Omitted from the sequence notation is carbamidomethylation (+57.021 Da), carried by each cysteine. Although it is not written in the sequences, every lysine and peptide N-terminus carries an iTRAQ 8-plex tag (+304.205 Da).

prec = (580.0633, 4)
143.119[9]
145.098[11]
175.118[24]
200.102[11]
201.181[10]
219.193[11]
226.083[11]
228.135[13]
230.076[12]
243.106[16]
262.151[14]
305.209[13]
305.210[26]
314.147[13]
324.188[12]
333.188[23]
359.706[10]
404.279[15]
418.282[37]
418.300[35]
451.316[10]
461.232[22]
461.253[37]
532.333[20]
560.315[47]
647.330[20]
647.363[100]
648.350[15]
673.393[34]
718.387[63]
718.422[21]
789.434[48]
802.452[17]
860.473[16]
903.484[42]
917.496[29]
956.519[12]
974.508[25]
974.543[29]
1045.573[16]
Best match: LNDAAAGLNQAATELVQASR (99%)
Formula: C90[13C]7H165N30[15N]O34 | Calculated monoisotopic mass: 2316.2340 Da | Precursor error: -4.3 ppm | Bonds covered: 16 of 19 | Organism: Felis catus | Measured neutral mass: 2316.224 Da | Order not shown by the fragments: L8-Q10
Annotation: y1 175.118, internal-QA 200.102, internal-LN 228.135, internal-ND 230.076, internal-NQ 243.106, y2 262.151, whole tag 305.210, internal-NQA 314.147, y3 333.188, b1 418.300, y4 461.253, b2 532.333, y5 560.315, b3 647.363, y6 673.393, b5 789.434, y7 802.452, b6 860.473, y8 903.484, b7 917.496, y9-18 956.519, y9 974.543, y10 1045.573

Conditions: Species sampled: Felis catus. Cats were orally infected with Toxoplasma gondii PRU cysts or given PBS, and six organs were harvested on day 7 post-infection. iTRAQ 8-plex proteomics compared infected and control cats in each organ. Sample details: time: 7 days post-infection. Proteins were proteolysed with trypsin. Data were collected on TripleTOF 5600.